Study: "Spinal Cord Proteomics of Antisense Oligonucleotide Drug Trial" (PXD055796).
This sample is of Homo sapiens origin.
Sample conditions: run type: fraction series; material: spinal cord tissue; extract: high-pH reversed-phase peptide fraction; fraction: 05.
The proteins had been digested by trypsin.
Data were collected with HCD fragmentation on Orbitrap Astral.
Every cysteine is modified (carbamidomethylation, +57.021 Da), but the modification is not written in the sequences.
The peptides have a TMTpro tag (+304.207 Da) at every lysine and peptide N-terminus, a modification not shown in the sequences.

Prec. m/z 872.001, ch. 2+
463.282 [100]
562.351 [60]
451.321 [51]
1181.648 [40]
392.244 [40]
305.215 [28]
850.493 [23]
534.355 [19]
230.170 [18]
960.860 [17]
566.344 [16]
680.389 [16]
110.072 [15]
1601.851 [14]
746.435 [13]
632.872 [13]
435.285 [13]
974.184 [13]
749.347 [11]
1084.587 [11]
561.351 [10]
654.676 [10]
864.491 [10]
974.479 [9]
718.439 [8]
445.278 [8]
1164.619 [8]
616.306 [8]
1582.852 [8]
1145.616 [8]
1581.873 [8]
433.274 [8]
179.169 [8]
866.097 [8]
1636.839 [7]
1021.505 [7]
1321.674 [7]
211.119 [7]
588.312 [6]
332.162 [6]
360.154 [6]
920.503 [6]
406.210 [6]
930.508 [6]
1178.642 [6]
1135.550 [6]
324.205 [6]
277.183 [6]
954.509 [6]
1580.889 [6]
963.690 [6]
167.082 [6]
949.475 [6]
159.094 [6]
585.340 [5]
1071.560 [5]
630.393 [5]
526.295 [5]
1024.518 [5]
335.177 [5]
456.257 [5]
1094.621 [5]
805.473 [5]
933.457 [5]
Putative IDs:
- SAVPSFGINDK (99%)
Formula: C66[13C]14H129N15[15N]4O23
Theoretical neutral mass: 1741.9860 Da
Intensity explained: 56%
Backbone bonds with an ion: 9 of 10
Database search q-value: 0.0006
Protein: BBSome complex member BBS7 (BBS7, Q8IWZ6)
Protein's organism: Homo sapiens
Neutral mass: 1741.987 Da
Order not shown by the fragments: G7-I8
Identified fragments:
451.321  y1
566.344  y2
680.389  y3
850.493  y5
1084.587  y7
1181.648  y8
392.244  b1
463.282  b2
562.351  b3
746.435  b5
1164.619  y8-NH3
435.285  a2
534.355  a3
718.439  a5
332.162  PSF internal
616.306  PSFGIN internal
305.215  cleaved tag